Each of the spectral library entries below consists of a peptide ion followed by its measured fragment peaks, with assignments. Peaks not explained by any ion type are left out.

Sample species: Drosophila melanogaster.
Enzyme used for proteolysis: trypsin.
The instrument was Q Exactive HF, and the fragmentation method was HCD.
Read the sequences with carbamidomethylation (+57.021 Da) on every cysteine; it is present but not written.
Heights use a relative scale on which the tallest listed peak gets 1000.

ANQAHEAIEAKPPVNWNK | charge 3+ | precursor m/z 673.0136
```
x 147.112 | height 74 | id y1
x 159.091 | height 53 | id immonium W
x 186.087 | height 47 | id b2
x 200.139 | height 117 | id int(AK)
x 261.155 | height 56 | id y2
x 314.145 | height 70 | id b3
x 379.201 | height 68 | id y6 2+
x 408.223 | height 65 | id int(PPVN)
x 427.729 | height 419 | id y7 2+
x 522.242 | height 97 | id b5
x 561.275 | height 70 | id y4
x 651.287 | height 208 | id b6
x 722.321 | height 230 | id b7
x 757.398 | height 234 | id y6
x 816.922 | height 30 | id y14 2+
x 835.408 | height 261 | id b8
x 837.429 | height 128 | id y7-NH3
x 854.453 | height 1000 | id y7
x 964.454 | height 235 | id b9
x 1018.449 | height 595 | id b10-NH3
x 1035.491 | height 201 | id b10
x 1163.570 | height 47 | id b11
x 1182.622 | height 50 | id y10
```
Reliability: near certain, 99%